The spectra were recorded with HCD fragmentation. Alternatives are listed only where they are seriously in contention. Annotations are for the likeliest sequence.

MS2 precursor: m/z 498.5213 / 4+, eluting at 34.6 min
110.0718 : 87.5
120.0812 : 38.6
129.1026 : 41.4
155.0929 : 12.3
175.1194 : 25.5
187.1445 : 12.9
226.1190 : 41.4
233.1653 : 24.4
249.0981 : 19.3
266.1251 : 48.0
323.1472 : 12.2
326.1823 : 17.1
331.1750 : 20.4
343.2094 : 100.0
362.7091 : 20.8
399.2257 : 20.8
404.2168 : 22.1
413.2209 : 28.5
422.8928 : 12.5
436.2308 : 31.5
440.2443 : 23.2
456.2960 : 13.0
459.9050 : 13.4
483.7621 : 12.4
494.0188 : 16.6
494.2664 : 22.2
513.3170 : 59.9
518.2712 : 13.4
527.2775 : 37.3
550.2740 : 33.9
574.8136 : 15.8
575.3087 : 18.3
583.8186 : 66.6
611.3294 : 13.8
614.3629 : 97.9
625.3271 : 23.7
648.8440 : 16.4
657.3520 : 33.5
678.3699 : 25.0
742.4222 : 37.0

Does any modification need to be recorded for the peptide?
Yes, it has carbamylation on the N-terminus.

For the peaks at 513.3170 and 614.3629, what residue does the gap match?
Measured gap 101.0459 versus residue mass 101.0477: a match to threonine (T).

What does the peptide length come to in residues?
It contains 17 residues.

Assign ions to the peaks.
y1 +R (175.1194), y3 +PA (343.2094), y4 +I (456.2960), y5 +G (513.3170), y6 +T (614.3629), y7 +Q (742.4222), y8^2 +H (440.2443), y9^2 +S (483.7621), y10^2 +S (527.2775), y11^2 +I (583.8186), y12^2 +F (657.3520), b5 (678.3699), b6^2 +F (413.2209), b10^2 (625.3271), b11^3 +Q (459.9050), y3-NH3 (326.1823), y7-H2O^2 (362.7091), y10-H2O^2 (518.2712), y11-H2O^2 (574.8136), y11-NH3^2 (575.3087), y12-NH3^2 (648.8440), b5-NH3^2 (331.1750), b6-H2O^2 (404.2168), a1 (129.1026), prec-H2O^4 (494.0188), prec-NH3^4 (494.2664), internal HQ (266.1251), imm. H (110.0718), imm. F (120.0812)

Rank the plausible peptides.
(+43.01)-IHDLRFISSHQTGIPAR
Probability: 0.99
Other candidates: -

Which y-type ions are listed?
y1, y3, y4, y5, y6, y7, y8, y9, y10, y11 and y12.